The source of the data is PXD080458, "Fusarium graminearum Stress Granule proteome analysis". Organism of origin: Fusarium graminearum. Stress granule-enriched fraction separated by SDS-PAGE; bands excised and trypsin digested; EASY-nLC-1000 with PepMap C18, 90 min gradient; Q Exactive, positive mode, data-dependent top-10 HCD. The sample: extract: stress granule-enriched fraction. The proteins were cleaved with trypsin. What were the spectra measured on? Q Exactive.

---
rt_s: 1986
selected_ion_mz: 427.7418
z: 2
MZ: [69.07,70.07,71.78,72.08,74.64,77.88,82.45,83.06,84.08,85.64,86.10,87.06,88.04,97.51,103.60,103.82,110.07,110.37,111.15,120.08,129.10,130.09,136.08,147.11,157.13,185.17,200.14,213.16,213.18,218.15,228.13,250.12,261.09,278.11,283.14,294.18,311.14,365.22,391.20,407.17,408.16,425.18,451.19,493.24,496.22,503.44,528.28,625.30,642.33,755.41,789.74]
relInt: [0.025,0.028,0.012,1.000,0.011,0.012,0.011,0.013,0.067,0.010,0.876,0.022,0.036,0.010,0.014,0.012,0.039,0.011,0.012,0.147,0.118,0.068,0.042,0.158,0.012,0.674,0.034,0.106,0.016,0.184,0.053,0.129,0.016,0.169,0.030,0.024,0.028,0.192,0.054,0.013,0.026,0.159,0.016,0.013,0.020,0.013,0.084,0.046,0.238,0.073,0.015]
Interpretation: VINYFAK
Posterior probability: 99%
Close rivals: -
Modifications: none
Chemical formula: C42H63N9O10
Calculated mass: 853.4698 Da
Intensity explained: 92%
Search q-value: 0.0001
From protein: Endoplasmic reticulum chaperone BIP (FUG_LOCUS188013, A0A2H3FCH4)
Organism: Gibberella zeae
Labelled peaks: 72.08: imm. V | 84.08: imm. K-NH3 | 86.10: imm. L/I | 87.06: imm. N | 120.08: imm. F | 129.10: y1-H2O | 130.09: y1-NH3 | 136.08: imm. Y | 147.11: y1 | 185.17: a2 | 200.14: y2-H2O | 213.16: b2 | 218.15: y2 | 228.13: internal IN | 250.12: internal NY-CO | 278.11: internal NY | 283.14: internal YF-CO | 311.14: internal YF | 365.22: y3 | 391.20: internal INY | 425.18: internal NYF | 496.22: internal NYFA | 528.28: y4 | 625.30: y5-NH3 | 642.33: y5 | 755.41: y6